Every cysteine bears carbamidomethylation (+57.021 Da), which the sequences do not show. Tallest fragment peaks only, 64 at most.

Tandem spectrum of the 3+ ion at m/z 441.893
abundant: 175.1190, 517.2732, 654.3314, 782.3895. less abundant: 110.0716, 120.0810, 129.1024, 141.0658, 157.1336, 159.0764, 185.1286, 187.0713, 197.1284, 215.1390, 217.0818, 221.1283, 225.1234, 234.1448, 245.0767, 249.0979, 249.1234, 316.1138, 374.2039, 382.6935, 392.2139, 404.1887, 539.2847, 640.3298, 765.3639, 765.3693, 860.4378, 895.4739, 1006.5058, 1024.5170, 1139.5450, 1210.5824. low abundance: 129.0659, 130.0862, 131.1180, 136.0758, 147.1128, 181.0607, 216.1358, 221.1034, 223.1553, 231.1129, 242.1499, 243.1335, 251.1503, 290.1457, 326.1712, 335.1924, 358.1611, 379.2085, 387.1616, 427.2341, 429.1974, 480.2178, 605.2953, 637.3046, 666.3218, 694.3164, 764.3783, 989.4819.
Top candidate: IADELQHINDR [99%]
Chemical formula: C55H90N18O20 | Calculated monoisotopic mass: 1322.6579 Da | Intensity explained: 69% | Cleavages seen: 10 of 10 | Precursor neutral mass: 1322.657 Da | Stretches of unproven order: none
Peak assignments: 175.1190 y1, 290.1457 y2, 404.1887 y3, 517.2732 y4, 654.3314 y5, 782.3895 y6, 895.4739 y7, 1024.5170 y8, 1139.5450 y9, 1210.5824 y10, 185.1286 b2, 429.1974 b4, 387.1616 y3-NH3, 637.3046 y5-NH3, 764.3783 y6-H2O, 765.3639 y6-NH3, 382.6935 y6-H2O++, 1006.5058 y8-H2O, 157.1336 a2, 159.0764 int(AD-CO), 187.0713 int(AD), 215.1390 int(EL-CO), 217.0818 int(DE-CO), 223.1553 int(HI-CO), 225.1234 int(EL-H2O), 242.1499 int(LQ), 243.1335 int(EL), 245.0767 int(DE), 251.1503 int(HI), 316.1138 int(ADE), 358.1611 int(DEL), 379.2085 int(LQH), 480.2178 int(HIND), 110.0716 Imm-H

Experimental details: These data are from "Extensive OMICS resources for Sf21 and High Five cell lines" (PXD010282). The study covers Spodoptera frugiperda and Trichoplusia ni. Recorded for this sample: strain: Sf21; material: cells; extract: tryptic peptides, high pH reversed-phase prefractionated; method: MaxQuant Andromeda peak list, HCD FTMS. The protease here was trypsin. Multiply charged fragments may be listed at their singly charged m/z, since the data were charge-deconvoluted.